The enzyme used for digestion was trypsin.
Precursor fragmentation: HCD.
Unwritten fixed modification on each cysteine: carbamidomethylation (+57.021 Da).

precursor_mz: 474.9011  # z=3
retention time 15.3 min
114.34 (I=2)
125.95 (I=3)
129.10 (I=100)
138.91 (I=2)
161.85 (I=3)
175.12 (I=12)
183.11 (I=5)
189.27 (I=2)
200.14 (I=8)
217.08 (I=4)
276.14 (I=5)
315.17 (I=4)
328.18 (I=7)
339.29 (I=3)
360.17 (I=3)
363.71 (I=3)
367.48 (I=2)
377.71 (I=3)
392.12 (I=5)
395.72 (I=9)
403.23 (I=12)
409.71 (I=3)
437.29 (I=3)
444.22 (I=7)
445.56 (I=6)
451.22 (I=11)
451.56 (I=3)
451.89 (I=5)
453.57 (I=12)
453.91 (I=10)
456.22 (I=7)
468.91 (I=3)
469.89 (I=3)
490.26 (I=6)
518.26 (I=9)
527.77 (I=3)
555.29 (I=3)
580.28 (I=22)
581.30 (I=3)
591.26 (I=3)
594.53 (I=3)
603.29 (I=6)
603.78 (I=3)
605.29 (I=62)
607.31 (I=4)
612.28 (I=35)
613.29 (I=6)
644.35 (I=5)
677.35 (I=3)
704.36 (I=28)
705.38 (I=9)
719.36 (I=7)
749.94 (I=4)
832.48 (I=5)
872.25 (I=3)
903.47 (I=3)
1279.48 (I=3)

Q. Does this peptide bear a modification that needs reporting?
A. Yes (oxidation on M5).

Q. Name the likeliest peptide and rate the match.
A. AKDEM[Oxidation]KVSDLDR [firm, 99%]

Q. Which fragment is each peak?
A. 175.12 y1; 403.23 y3; 518.26 y4; 605.29 y5; 704.36 y6; 490.26 y8^2; 612.28 y10^2; 200.14 b2; 315.17 b3; 360.17 b6^2; 409.71 b7^2; 580.28 y10-CH4SO^2; 183.11 b2-NH3; 444.22 b8-H2O^2; 453.57 p-CH4SO^3